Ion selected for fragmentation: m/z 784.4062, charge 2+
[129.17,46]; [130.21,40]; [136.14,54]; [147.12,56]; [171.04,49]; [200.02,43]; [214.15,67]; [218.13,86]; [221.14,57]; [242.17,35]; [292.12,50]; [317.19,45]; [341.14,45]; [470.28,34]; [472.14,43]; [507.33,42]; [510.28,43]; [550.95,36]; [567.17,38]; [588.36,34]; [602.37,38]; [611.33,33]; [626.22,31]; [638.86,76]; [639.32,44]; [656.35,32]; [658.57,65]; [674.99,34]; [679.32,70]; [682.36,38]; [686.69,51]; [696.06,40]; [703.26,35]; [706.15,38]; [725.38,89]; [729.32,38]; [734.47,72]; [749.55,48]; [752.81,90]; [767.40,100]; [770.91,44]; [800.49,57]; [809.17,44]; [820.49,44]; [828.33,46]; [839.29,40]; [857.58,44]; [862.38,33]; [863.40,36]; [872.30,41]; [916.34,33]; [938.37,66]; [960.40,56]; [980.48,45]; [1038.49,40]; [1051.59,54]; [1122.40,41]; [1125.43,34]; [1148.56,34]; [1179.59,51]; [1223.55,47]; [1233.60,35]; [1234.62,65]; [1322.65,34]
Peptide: YGAPQIVNDGITVAK, carrying a sodium ion in place of a proton (+21.982 Da) at an undetermined site, 0.90
Protein match: Chaperonin GroEL 1 (groEL1, Q119S1)
Protein positions: 43-57
Precursor neutral mass: 1566.798 Da
What each peak is:
[129.17,46] [unknown]; [130.21,40] [unknown]; [136.14,54] [unknown]; [147.12,56] [y1+]; [171.04,49] [unknown]; [200.02,43] [unknown]; [214.15,67] [unknown]; [218.13,86] [y2+]; [221.14,57] [b2+]; [242.17,35] [unknown]; [292.12,50] [b3+]; [317.19,45] [y3+]; [341.14,45] [unknown]; [470.28,34] [unknown]; [472.14,43] [unknown]; [507.33,42] [unknown]; [510.28,43] [unknown]; [550.95,36] [unknown]; [567.17,38] [unknown]; [588.36,34] [y6+]; [602.37,38] [unknown]; [611.33,33] [unknown]; [626.22,31] [unknown]; [638.86,76] [y12++]; [639.32,44] [unknown]; [656.35,32] [unknown]; [658.57,65] [unknown]; [674.99,34] [unknown]; [679.32,70] [unknown]; [682.36,38] [unknown]; [686.69,51] [unknown]; [696.06,40] [unknown]; [703.26,35] [unknown]; [706.15,38] [unknown]; [725.38,89] [y7+]; [729.32,38] [b7+]; [734.47,72] [unknown]; [749.55,48] [unknown]; [752.81,90] [unknown]; [767.40,100] [unknown]; [770.91,44] [unknown]; [800.49,57] [unknown]; [809.17,44] [unknown]; [820.49,44] [unknown]; [828.33,46] [unknown]; [839.29,40] [y8+]; [857.58,44] [unknown]; [862.38,33] [unknown]; [863.40,36] [unknown]; [872.30,41] [unknown]; [916.34,33] [unknown]; [938.37,66] [y9+]; [960.40,56] [unknown]; [980.48,45] [b9+]; [1038.49,40] [unknown]; [1051.59,54] [y10+]; [1122.40,41] [unknown]; [1125.43,34] [unknown]; [1148.56,34] [unknown]; [1179.59,51] [y11+]; [1223.55,47] [unknown]; [1233.60,35] [b12-H2O+]; [1234.62,65] [unknown]; [1322.65,34] [unknown]

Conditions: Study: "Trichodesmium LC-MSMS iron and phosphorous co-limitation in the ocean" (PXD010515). The specimen is from Trichodesmium erythraeum IMS101. The digest was prepared with trypsin. Note that the instrument was Orbitrap Fusion. Expect fragment mass errors of up to 0.5 m/z.